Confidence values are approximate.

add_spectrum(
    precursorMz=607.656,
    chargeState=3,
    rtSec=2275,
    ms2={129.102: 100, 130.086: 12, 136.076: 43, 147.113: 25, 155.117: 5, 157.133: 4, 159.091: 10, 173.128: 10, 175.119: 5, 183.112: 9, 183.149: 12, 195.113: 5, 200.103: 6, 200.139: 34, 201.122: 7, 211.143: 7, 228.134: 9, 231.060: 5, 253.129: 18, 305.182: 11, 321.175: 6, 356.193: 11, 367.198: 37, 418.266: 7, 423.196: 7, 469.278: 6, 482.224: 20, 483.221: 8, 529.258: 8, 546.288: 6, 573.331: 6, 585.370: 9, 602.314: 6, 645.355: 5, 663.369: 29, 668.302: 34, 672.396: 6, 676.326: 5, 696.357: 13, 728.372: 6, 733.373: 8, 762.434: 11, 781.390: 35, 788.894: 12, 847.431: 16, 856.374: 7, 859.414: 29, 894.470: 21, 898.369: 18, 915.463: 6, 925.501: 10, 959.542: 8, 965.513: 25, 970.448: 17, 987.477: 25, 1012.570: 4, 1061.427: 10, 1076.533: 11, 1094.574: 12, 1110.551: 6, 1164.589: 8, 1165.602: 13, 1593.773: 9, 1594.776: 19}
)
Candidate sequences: {"KVEGDKAQALLWN(+0.98)GYK": "99%"}
Modified residues: deamidation on N13
Chemical formula: C83H129N21O25
Theoretical neutral mass: 1819.9468 Da
Intensity explained: 47%
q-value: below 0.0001
Ions assigned: 129.10: y1-H2O | 130.09: y1-NH3 | 136.08: imm(Y) | 147.11: y1 | 159.09: imm(W) | 211.14: b2-NH3 | 356.19: b7-NH3 2+ | 367.20: y3 | 482.22: y4 | 529.26: b5 | 668.30: y5 | 781.39: y6 | 788.89: y14-NH3 2+ | 894.47: y7 | 965.51: y8 | 1076.53: y9-NH3 | 1164.59: y10 | 1593.77: y14

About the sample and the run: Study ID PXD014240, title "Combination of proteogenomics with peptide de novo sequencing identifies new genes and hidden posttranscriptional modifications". The sample is from Sordaria macrospora. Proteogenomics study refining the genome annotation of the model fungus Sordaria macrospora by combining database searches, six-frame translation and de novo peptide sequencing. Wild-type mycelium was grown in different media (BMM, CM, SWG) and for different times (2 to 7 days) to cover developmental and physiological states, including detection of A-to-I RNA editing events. The sample: strain: R19027 (wild type); genotype: wild type; genome: PRJNA391581; material: mycelium; time: 7 days; medium: BMM liquid medium; method: trypsin digestion, pH 8. Digestion: trypsin.